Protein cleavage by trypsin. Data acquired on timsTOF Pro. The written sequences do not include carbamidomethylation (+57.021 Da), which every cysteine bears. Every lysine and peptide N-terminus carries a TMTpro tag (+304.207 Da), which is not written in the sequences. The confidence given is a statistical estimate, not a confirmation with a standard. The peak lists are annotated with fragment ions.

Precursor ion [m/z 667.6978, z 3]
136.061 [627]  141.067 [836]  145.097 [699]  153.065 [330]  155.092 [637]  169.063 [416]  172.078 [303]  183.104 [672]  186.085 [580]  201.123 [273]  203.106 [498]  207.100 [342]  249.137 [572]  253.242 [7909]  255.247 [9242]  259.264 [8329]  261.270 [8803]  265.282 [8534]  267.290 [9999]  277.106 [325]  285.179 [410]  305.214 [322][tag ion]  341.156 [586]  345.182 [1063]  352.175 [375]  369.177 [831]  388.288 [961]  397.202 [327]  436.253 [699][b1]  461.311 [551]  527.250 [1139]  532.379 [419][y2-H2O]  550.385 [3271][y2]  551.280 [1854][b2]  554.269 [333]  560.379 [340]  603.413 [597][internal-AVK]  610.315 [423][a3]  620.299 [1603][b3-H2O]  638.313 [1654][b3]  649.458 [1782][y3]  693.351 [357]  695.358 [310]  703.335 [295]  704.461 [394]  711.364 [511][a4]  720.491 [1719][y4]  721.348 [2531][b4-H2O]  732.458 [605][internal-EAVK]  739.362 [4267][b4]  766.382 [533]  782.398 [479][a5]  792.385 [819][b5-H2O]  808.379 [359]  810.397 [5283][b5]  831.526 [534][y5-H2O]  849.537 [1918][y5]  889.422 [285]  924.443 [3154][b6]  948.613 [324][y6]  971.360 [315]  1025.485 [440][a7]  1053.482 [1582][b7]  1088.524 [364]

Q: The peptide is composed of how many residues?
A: Peptide length = 13 residues.

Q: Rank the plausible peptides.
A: MDSTANEVEAVKV - 99%

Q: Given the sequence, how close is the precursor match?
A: theoretical_mz=667.6988; error=-1.5 ppm.

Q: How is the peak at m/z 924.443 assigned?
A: m/z 924.443 is assigned as b6, that is, the first 6 residues (MDSTAN), charge 1+.

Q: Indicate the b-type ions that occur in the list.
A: b1, b2, b3, b4, b5, b6 and b7.

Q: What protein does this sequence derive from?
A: Protein disulfide-isomerase (P4HB, Q8R4U2), residues 427 to 439; the same sequence is also encoded elsewhere (other genes: 4).